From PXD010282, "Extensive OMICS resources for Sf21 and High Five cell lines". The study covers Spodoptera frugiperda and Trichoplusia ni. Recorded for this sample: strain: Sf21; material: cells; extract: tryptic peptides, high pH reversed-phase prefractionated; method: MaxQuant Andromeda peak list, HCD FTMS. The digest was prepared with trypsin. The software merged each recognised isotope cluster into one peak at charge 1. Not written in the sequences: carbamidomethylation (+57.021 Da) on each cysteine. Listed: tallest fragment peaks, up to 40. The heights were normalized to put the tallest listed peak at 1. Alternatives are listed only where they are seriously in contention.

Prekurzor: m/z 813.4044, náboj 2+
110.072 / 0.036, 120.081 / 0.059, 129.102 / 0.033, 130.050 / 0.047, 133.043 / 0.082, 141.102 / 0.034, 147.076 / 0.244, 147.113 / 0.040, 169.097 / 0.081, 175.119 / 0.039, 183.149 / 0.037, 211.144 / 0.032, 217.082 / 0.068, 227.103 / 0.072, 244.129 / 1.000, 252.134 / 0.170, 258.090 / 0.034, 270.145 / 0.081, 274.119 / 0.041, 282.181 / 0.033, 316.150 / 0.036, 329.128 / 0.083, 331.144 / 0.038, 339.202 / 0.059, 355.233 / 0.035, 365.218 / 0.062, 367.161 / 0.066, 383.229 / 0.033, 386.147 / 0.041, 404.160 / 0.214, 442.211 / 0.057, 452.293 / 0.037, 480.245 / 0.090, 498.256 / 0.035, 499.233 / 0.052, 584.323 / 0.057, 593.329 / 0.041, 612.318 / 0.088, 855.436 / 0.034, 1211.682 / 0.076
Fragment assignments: y1 (147.076); y2 (244.129); y3 (404.160); y8 (855.436); b5 (498.256); y1-NH3 (130.050); y2-NH3 (227.103); y3-H2O (386.147); y4-H2O (499.233); b5-H2O (480.245); b6-H2O (593.329); int PA-CO (141.102); int PA (169.097); int PAT-H2O (252.134); int CP (258.090); int PAT (270.145); int IC (274.119); int PAL (282.181); int CPA (329.128); int GIC (331.144); int PALG (339.202); int ALGI (355.233); int PATI (383.229); int ICPA (442.211); int PALGIC (612.318); C(cam) immonium (133.043)
Call: IDPATICPALGICPQ
Probability correct: 0.90
Molecular formula: C70H116N18O22S2
Calculated mass: 1624.7953 Da
Precursor error: -0.6 ppm
Explained intensity: 81%
Bond coverage: 5 of 14
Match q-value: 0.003
Neutral mass: 1624.794 Da
Order not fixed by the main ion series: I1-T5, I6-C7, P8-I12